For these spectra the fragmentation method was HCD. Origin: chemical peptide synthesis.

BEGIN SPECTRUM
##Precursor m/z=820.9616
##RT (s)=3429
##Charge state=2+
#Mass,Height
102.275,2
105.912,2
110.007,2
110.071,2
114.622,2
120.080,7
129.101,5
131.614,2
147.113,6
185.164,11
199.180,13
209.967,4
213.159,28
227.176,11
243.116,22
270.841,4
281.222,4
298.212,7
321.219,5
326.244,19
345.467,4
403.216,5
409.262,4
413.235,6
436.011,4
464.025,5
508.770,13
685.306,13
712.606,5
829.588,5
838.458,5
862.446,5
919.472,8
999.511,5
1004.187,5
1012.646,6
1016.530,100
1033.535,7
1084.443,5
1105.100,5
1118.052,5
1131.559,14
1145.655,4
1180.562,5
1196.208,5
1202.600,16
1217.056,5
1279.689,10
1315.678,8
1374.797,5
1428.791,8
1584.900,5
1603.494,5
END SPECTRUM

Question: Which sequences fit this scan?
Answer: LVLLADPGPVNFMVR
How sure: confident
Other contenders: none

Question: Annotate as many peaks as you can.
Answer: 862.446: y7, 919.472: y8, 1016.530: y9, 508.770: y9(2+), 1131.559: y10, 1202.600: y11, 1315.678: y12, 213.159: b2, 326.244: b3, 999.511: y9-NH3, 185.164: a2, 199.180: internal LL-CO, 227.176: internal LL, 298.212: internal LLA, 413.235: internal LLAD, 120.080: immonium F

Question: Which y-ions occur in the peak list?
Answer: y7, y8, y9, y10, y11 and y12.

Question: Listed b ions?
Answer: b2 and b3.